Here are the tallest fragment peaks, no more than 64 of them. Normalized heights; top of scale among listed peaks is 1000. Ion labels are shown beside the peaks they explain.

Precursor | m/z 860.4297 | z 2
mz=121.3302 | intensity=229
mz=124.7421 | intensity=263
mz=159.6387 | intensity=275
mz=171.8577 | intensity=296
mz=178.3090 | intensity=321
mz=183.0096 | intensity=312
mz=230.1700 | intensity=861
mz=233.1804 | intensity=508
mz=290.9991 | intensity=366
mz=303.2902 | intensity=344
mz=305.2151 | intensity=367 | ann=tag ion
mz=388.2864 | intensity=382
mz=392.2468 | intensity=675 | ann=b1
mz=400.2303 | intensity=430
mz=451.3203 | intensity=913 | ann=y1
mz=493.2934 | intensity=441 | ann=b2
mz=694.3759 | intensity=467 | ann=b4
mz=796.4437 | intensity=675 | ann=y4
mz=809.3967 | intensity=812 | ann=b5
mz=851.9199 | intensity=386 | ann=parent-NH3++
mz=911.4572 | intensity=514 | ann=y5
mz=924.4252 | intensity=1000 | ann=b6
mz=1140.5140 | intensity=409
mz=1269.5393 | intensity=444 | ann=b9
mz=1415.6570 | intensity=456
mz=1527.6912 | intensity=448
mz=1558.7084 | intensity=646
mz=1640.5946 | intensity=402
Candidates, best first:
* (+304.21)-STSNDDSEEK(+304.21), probability 0.99
Mods: a TMTpro tag on the N-terminus and a TMTpro tag on K10
Chemical formula: C57[13C]14H116N14[15N]4O30
Error: -0.4 ppm
Cleavages seen: 6 of 9
Measured neutral mass: 1718.845 Da
Order not fixed by the main ion series: S3-N4, S7-E9

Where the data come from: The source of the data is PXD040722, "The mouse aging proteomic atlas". The sample is from Mus musculus. Conditions of this sample: strain: C57BL/6J; genotype: wild type; mixed in run: ages 6, 15, 24 and 30 months. Enzymatic digestion was performed using trypsin. Which instrument? Orbitrap Fusion Lumos.